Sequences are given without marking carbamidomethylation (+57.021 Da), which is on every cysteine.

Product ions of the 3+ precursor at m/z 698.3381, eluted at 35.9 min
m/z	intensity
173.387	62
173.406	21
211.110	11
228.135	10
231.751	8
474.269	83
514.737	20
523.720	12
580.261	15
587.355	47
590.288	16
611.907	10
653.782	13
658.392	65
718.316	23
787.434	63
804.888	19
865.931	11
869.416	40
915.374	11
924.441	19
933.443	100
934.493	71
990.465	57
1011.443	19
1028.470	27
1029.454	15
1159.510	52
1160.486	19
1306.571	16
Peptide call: LNQEEREEMFEALGIER (prob. 99%)
Modifications: none; Calculated mass: 2091.9895 Da; Mass error: +1.4 ppm; Explained intensity: 72%; Bond coverage: 10 of 16; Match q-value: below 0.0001; Neutral mass: 2091.992 Da; Order not shown by the fragments: E5-E8, G14-R17
Fragment matches: 933.443 is y15++ | 474.269 is y4 | 658.392 is y6 | 787.434 is y7 | 990.465 is y16++ | 1159.510 is b9 | 587.355 is y5 | 869.416 is y14++ | 1028.470 is b8 | 718.316 is b11++ | 514.737 is b8++ | 1011.443 is b8-NH3 | 804.888 is y13++ | 924.441 is y15-H2O++ | 1306.571 is b10 | 580.261 is b9++ | 211.110 is b2-NH3 | 228.135 is b2

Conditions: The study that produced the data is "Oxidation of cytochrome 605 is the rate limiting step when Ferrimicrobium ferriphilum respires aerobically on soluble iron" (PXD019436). The sample was sourced from Ferrimicrobium acidiphilum DSM 19497. Conditions of this sample: run type: fraction series; strain: DSM 19497; material: cells; fraction: basic reverse phase fraction 07. The protein sample was treated with trypsin for digestion. Tandem mass spectra were obtained on Orbitrap Fusion by means of HCD fragmentation.